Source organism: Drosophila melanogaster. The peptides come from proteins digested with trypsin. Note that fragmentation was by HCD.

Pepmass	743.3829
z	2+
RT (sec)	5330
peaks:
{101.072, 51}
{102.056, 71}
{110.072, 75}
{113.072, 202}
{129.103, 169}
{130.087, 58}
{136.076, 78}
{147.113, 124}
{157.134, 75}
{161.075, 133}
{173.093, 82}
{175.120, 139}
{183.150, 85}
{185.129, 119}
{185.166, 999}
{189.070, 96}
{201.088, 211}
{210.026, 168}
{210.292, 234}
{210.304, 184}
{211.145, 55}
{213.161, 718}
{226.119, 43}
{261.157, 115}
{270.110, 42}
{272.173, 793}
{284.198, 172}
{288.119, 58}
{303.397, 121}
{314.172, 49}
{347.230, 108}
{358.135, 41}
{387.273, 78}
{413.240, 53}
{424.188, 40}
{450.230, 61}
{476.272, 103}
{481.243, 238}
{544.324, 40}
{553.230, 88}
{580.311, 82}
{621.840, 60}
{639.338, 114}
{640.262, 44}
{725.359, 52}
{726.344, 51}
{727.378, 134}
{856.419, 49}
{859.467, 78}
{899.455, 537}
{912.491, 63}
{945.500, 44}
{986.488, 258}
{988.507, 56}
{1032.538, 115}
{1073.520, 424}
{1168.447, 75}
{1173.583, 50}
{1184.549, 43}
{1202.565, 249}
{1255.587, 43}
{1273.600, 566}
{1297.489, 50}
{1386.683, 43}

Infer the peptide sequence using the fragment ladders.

Neutral precursor mass: 1484.751 Da, from m/z 743.3829 at charge 2+.

Beginning at water plus a proton (19.018), read the y ions from the C-terminus:
y1 147.113: +128.095 = K
y3 347.230: +200.117 = a gap consistent with L/I + S, or T + V
y4 476.272: +129.042 = E
y5 639.338: +163.066 = Y
y7 899.455: +260.117 = a gap consistent with L/I + M(+15.99), or P + Y
y8 986.488: +87.033 = S
y9 1073.520: +87.032 = S
y10 1202.565: +129.045 = E
y11 1273.600: +71.035 = A
y12 1386.683: +113.083 = L/I
Subtract the last y ion from the whole peptide (MH+): 99.08 = V

The b series goes from the N-terminus, and its starting value is a proton (1.007):
b2 213.161: +212.154 = a gap consistent with L/I + V
b3 284.198: +71.037 = A
b4 413.240: +129.042 = E

So far the sequence reads VLAESS(260.117 Da)YE(200.117 Da)K, with masses in place of the unread parts. L stands for leucine or isoleucine, which have the same mass.

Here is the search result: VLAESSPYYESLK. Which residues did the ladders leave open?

PY accounts for the 260.117 gap (calc. 260.116).
SL accounts for the 200.117 gap (calc. 200.116).
Its calculated mass is 1484.740 Da, and the precursor gives 1484.751.

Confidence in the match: near certain
Annotation: 102.06 imm. E; 129.10 y1-18; 130.09 y1-17; 136.08 imm. Y; 147.11 y1; 157.13 int. LA-28; 173.09 int. AE-28; 185.13 int. LA; 185.17 a2; 201.09 int. AE; 213.16 b2; 270.11 int. AES-18; 284.20 b3; 288.12 int. AES; 314.17 int. LAE; 347.23 y3; 413.24 b4; 424.19 int. PYY; 450.23 y7^2+; 476.27 y4; 553.23 int. PYYE; 639.34 y5; 640.26 int. PYYES; 899.46 y7; 986.49 y8; 1073.52 y9; 1184.55 y10-18; 1202.57 y10; 1255.59 y11-18; 1273.60 y11; 1386.68 y12